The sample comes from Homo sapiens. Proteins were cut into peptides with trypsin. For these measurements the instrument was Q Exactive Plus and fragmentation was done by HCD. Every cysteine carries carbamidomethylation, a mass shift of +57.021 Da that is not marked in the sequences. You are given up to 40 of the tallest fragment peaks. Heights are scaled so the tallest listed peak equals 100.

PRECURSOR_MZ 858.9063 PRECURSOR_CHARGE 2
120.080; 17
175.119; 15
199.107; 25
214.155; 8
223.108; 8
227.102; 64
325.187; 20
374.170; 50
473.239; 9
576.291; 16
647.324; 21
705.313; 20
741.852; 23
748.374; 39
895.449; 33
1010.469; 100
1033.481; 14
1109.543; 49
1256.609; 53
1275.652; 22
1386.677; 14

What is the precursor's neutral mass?
The neutral mass is 1715.798 Da, from (m/z − 1.00728) × 2.

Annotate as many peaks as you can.
120.080 is F immonium, 175.119 is y1+, 199.107 is int. PE-CO, 227.102 is int. PE, 374.170 is int. PEF, 473.239 is int. PEFV, 576.291 is y4+, 647.324 is y5+, 741.852 is y12++, 748.374 is y6+, 895.449 is y7+, 1010.469 is y8+, 1109.543 is y9+, 1256.609 is y10+

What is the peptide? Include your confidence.
FSPEFVDFTAQCLR
Match confidence: 99%